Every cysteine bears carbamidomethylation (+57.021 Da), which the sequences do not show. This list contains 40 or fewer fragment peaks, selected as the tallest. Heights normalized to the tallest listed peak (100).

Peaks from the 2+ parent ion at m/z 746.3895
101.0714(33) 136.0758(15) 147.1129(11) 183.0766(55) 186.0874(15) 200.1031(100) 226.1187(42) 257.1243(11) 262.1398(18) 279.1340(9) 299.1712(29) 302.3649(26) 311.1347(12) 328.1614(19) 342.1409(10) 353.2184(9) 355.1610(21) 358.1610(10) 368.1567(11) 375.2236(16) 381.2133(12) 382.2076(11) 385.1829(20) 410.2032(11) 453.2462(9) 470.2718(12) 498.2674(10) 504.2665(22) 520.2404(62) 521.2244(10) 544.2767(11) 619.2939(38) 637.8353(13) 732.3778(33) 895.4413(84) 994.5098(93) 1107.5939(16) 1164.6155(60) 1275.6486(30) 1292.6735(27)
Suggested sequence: AQQGIVYIDEIDK
Confidence: 99%
Mods: none | Molecular formula: C66H106N16O23 | Monoisotopic mass: 1490.7617 Da | Error: +1.9 ppm | Bonds covered: 11 of 12 | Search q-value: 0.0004 | Protein match: ATP-dependent Clp protease ATP-binding subunit ClpX (clpX, Q5ZUE0) | Protein positions: 174-186
Peak identities:
101.07	imm Q
136.08	imm Y
147.11	y1
183.08	b2-NH3
186.09	internal QG
200.10	b2
257.12	internal QQ
262.14	y2
299.17	internal QGI
311.13	b3-NH3
328.16	b3
358.16	internal IDE
368.16	b4-NH3
375.22	y3
385.18	b4
470.27	a5
498.27	b5
504.27	y4
521.22	internal YIDE
619.29	y5
637.84	y11-H2O++
732.38	y6
895.44	y7
994.51	y8
1107.59	y9
1164.62	y10
1275.65	y11-NH3
1292.67	y11

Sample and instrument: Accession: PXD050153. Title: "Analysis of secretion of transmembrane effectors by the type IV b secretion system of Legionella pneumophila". Species: Legionella pneumophila. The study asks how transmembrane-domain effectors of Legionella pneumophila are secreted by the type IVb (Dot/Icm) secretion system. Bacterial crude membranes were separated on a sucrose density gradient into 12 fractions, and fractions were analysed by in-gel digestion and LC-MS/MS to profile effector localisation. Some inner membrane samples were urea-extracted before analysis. Peptides were produced with trypsin as the protease. Fragmentation by HCD; spectra measured on Q Exactive.